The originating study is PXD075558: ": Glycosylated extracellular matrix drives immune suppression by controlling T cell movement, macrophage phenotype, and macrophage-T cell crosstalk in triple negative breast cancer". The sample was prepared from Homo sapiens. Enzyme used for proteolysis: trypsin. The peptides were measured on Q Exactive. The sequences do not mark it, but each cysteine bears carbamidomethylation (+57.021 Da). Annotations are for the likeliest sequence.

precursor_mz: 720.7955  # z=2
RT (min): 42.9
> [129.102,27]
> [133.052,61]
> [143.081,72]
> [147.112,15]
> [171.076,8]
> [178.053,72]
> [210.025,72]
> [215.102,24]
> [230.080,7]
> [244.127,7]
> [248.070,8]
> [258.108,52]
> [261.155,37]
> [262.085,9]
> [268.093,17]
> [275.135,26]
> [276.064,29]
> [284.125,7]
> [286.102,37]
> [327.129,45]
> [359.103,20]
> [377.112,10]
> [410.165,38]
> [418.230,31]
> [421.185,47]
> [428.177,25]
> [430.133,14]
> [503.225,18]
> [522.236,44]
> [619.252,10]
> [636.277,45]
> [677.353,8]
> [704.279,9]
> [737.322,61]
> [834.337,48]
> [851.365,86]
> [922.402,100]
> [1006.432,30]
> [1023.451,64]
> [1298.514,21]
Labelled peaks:
- 129.10: y1-H2O
- 143.08: b1
- 147.11: y1
- 244.13: y2-NH3
- 248.07: DC-CO internal
- 258.11: b2
- 261.16: y2
- 262.09: CT internal
- 276.06: DC internal
- 359.10: DCT-H2O internal
- 377.11: DCT internal
- 421.19: y3
- 503.23: y9-H2O++
- 522.24: y4
- 619.25: y5-NH3
- 636.28: y5
- 737.32: y6
- 834.34: y7-NH3
- 851.37: y7
- 922.40: y8
- 1006.43: y9-NH3
- 1023.45: y9
- 1298.51: y11
Possible identities:
1. [Carbamyl]-VDCTANTNTCNK - very likely, 85%
2. none of these - long shot, 15%
Formula: C53H89N19O24S2; Share of listed intensity explained: 63%; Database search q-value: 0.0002; Protein: Protein disulfide-isomerase A3 (PDIA3, P30101); Protein positions: 83-94; Taxon: Homo sapiens; Neutral mass: 1439.576 Da; Residues whose order the peaks leave open: none